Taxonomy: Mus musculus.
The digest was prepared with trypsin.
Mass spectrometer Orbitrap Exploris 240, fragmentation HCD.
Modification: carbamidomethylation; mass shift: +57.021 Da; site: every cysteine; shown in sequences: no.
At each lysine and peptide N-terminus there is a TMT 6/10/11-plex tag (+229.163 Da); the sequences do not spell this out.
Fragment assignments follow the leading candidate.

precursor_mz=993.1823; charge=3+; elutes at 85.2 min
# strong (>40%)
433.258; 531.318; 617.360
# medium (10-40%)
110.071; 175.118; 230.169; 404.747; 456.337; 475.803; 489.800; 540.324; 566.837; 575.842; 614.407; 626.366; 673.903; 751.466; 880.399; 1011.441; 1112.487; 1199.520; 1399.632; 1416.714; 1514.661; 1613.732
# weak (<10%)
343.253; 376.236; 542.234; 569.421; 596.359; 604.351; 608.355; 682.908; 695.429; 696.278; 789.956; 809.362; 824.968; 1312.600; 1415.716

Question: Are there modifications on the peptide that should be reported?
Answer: No modifications to list.

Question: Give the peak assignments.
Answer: 175.118 is y_1+ +R, 696.278 is y_5+, 809.362 is y_6+ +L, 880.399 is y_7+ +A, 1011.441 is y_8+ +M, 1112.487 is y_9+ +T, 1199.520 is y_10+ +S, 1312.600 is y_11+ +I, 1399.632 is y_12+ +S, 1514.661 is y_13+ +D, 1613.732 is y_14+ +V, 343.253 is b_1+ +L, 614.407 is b_4+ +GTL, 751.466 is b_5+ +H, 376.236 is b_5++, 404.747 is b_6++ +G, 433.258 is b_7++ +G, 489.800 is b_8++ +L, 540.324 is b_9++ +T, 575.842 is b_10++ +A, 626.366 is b_11++ +T, 682.908 is b_12++ +L, 789.956 is b_14++ +VD, 531.318 is b_9-H2O++, 566.837 is b_10-H2O++, 617.360 is b_11-H2O++, 673.903 is b_12-H2O++, 110.071 is imm(H), 230.169 is intact tag

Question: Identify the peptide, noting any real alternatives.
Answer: LGTLHGGLTATLVDSISTMALMCTER, probability 0.99

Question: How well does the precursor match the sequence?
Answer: The m/z calculates to 993.1835, so the error is -1.2 ppm.

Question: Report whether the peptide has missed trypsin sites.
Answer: No, none.